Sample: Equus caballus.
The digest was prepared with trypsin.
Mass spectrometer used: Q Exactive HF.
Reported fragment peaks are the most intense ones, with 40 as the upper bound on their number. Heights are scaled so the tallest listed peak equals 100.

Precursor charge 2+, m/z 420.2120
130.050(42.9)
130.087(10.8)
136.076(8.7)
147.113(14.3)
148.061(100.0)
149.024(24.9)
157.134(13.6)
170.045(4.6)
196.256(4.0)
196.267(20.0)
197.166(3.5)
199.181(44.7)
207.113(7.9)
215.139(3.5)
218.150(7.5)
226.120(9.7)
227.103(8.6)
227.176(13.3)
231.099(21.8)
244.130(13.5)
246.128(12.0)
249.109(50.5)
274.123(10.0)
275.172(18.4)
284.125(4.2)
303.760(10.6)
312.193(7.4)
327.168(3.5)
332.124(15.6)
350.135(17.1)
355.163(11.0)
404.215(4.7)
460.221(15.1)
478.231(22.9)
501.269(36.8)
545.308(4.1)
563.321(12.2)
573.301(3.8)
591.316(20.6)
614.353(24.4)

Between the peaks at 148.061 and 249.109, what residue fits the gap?
Subtraction gives 101.048, which matches the residue mass of threonine (T) (101.048).

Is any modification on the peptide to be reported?
No modification to report.

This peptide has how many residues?
Its length is 7 residues.

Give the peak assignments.
y1-H2O 130.050 | y1 148.061 | int IT 215.139 | b2-H2O 226.120 | b2-NH3 227.103 | y2-H2O 231.099 | b2 244.130 | y2 249.109 | int DSF-H2O 332.124 | int DSF 350.135 | b4-H2O 460.221 | b4 478.231 | a5 563.321 | b5-H2O 573.301 | b5 591.316

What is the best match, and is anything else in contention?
{"KDSFITE": "95%"}

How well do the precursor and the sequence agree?
The calculated m/z is 420.2109, so the error is +2.6 ppm.

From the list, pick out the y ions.
y1 and y2.

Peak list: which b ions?
b2, b4 and b5.